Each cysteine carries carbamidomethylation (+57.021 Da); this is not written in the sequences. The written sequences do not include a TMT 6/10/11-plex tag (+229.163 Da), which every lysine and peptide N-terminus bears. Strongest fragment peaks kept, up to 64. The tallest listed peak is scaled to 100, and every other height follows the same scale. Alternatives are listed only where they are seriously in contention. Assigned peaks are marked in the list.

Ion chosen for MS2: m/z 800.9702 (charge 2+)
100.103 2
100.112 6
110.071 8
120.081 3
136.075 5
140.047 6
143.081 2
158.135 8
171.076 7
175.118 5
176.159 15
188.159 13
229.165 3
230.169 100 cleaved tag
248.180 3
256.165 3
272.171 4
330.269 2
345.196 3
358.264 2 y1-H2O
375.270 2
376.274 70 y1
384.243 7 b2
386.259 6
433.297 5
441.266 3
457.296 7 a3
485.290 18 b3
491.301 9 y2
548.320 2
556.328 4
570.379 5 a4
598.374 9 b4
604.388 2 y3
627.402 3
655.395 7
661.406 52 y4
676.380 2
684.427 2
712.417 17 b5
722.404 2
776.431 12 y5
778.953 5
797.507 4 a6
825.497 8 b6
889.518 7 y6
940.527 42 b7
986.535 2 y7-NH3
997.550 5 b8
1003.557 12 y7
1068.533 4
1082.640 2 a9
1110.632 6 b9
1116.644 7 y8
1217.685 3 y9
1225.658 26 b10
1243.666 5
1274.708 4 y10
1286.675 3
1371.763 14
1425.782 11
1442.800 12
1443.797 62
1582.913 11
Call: PGTLNLDGLDK
Estimated confidence: high
PTMs: only the fixed ones; Theoretical neutral mass: 1599.9238 Da; Intensity explained: 63%; Bond coverage: 10 of 10; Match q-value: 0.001; From protein: phosphoenolpyruvate carboxykinase (GTP) (NEMVEDRAFT_v1g103590, A7S418); Protein's organism: Nematostella vectensis

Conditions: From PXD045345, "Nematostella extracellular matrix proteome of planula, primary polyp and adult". Species sampled: Nematostella vectensis. Mesoglea decellularized with N-lauryl-sarcosinate and water washes; proteins solubilized in 1 M DTT at 90 °C, TCA precipitated, SP3 trypsin digestion, TMT10plex labelling pooled as TMT9plex, offline high pH RP fractionation, LC-MS/MS on Q Exactive. Sample conditions: material: decellularized mesoglea (extracellular matrix). Protein digestion was performed with trypsin. Spectra were acquired on Q Exactive.